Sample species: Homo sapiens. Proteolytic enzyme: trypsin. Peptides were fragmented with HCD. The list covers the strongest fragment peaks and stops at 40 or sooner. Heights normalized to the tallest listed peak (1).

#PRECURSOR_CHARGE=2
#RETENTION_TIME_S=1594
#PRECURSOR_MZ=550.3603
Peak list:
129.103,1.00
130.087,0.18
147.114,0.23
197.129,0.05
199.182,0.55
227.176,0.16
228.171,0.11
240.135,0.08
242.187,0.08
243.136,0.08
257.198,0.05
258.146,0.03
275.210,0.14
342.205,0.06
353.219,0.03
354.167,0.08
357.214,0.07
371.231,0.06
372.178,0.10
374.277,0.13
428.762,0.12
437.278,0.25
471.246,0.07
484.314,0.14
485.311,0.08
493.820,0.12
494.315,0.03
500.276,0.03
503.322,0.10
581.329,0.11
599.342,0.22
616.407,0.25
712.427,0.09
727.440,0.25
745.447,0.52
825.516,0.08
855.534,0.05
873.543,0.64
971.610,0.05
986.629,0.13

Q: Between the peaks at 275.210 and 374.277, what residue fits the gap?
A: Gap 99.067: valine (V), residue mass 99.068.

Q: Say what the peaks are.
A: {"129.103": "y1-H2O+", "873.543": "y7+", "199.182": "a2+", "745.447": "y6+", "616.407": "y5+", "437.278": "y7++", "727.440": "y6-H2O+", "147.114": "y1+", "130.087": "y1-NH3+", "227.176": "b2+", "275.210": "y2+", "484.314": "b4+", "986.629": "y8+", "374.277": "y3+", "428.762": "y7-NH3++", "493.820": "y8++", "228.171": "internal VK", "372.178": "internal EIE", "503.322": "y4+", "242.187": "internal LK", "825.516": "b7+", "485.311": "y4-H2O+", "354.167": "internal EIE-H2O", "240.135": "internal KE-H2O", "243.136": "internal EI", "471.246": "internal EIEV", "357.214": "internal EVK", "342.205": "internal IEV", "371.231": "internal LKE", "855.534": "y7-H2O+", "257.198": "y2-H2O+", "258.146": "internal KE", "500.276": "internal KEIE", "353.219": "internal LKE-H2O"}

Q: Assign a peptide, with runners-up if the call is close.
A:
#1 ILKEIEVKK, 0.99